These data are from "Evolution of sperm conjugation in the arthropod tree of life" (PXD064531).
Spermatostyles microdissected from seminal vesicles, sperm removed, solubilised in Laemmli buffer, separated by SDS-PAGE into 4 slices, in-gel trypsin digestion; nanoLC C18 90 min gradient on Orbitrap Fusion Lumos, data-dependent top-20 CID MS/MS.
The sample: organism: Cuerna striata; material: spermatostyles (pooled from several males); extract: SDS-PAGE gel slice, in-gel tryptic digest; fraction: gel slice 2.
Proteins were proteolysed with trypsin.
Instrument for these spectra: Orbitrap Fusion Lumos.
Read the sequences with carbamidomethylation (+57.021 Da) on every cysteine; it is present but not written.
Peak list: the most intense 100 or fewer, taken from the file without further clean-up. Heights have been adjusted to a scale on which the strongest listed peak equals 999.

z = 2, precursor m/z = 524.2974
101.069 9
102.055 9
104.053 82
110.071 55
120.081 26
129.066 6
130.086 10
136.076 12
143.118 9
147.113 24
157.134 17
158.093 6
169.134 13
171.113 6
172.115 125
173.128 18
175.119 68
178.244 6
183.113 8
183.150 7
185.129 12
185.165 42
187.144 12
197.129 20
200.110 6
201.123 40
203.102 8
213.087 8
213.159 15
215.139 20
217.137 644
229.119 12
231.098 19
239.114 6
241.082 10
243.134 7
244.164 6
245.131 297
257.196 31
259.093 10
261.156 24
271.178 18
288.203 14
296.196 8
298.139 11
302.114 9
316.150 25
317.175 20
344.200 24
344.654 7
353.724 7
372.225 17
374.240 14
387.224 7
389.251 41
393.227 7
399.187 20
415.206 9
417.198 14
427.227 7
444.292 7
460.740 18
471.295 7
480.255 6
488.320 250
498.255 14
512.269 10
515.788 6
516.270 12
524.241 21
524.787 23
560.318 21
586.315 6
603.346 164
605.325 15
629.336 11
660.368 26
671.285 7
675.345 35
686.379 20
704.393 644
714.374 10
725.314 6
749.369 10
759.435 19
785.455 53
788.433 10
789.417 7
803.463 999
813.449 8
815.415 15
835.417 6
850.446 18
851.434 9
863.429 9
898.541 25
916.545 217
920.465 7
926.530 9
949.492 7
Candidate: MLVTDVTIR (confidence 0.99)
Monoisotopic mass: 1046.5794 Da; Explained intensity: 80%; Bonds covered: 8 of 8; Source protein: Tyrosinase copper-binding domain-containing protein (g.24547, A0A1B6ERM2)
Explained peaks: y(1) +R (175.119), y(2) +I (288.203), y(3) +T (389.251), y(4) +V (488.320), y(5) +D (603.346), y(6) +T (704.393), y(7) +V (803.463), y(8) +L (916.545), b(2) +ML (245.131), b(3) +V (344.200), y(1)-NH3 (158.093), y(2)-NH3 (271.178), y(3)-NH3 (372.225), y(4)-NH3 (471.295), y(5)-NH3 (586.315), y(6)-H2O (686.379), y(7)-H2O (785.455), y(7)-H2O^2 (393.227), y(8)-H2O (898.541), a(2) (217.137), parent-NH3^2 (515.788), internal-VT-CO (173.128), internal-VT-H2O (183.113), internal-LV-CO (185.165), internal-TI-CO (187.144), internal-TI-H2O (197.129), internal-VT (201.123), internal-LV (213.159), internal-TI (215.139), internal-VTD-H2O (298.139), internal-VTD (316.150), internal-TDVT (417.198), imm M (104.053)